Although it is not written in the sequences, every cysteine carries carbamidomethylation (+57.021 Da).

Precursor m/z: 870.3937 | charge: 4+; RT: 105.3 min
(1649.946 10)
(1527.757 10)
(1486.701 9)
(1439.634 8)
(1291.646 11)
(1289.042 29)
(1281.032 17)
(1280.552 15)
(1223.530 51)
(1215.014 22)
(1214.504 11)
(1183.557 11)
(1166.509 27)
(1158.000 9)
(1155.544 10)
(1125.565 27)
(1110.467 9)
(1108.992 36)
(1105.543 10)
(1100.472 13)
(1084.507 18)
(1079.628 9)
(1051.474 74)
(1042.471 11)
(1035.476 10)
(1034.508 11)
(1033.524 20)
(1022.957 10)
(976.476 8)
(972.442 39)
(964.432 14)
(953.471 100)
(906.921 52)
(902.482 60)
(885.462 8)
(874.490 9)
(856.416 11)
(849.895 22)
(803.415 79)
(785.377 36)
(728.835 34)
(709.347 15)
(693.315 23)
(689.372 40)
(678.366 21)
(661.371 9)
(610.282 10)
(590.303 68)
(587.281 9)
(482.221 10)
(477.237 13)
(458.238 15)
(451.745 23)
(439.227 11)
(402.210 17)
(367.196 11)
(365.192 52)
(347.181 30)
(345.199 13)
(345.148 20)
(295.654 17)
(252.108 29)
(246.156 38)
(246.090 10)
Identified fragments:
internal MN: 246.09
y2: 246.16
b2: 252.11
b5^2: 295.65
b3-H2O: 347.18
b3: 365.19
b7^2: 402.21
internal PQVN: 439.23
b8^2: 451.75
y8-H2O^2: 482.22
b5: 590.30
y5: 678.37
b6: 689.37
y12^2: 693.32
y13^2: 728.84
y14^2: 785.38
b7: 803.42
y15^2: 849.90
a8: 874.49
b8-NH3: 885.46
b8: 902.48
y16^2: 906.92
y8-NH3: 964.43
y17^2: 972.44
y18^2: 1022.96
b9: 1033.52
y19-H2O^2: 1042.47
y19^2: 1051.47
y20-NH3^2: 1100.47
y20^2: 1108.99
y21^2: 1166.51
y22-NH3^2: 1215.01
y22^2: 1223.53
y23^2: 1289.04
y13-NH3: 1439.63
Sequence: HNLPQVNVMNDDGTMNELAGEFAGMDRFEAR
Probability correct: 99%
Monoisotopic mass: 3477.5500 Da
Mass error: -1.2 ppm
Cleavages seen: 19 of 30
Taxon: Streptococcus mutans
Precursor neutral mass: 3477.546 Da
Order not shown by the fragments: H1-N2, P4-Q5, G20-D26, R27-E29, A30-R31

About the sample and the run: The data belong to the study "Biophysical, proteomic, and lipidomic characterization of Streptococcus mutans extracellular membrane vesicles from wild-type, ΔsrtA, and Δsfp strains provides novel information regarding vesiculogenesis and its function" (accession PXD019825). The specimen is from Streptococcus mutans serotype C. Recorded for this sample: material: cytoplasmic membrane; medium: Terleckyj defined medium; genotype: wild type. Digested with trypsin. Measurements were performed with Q Exactive HF as the instrument.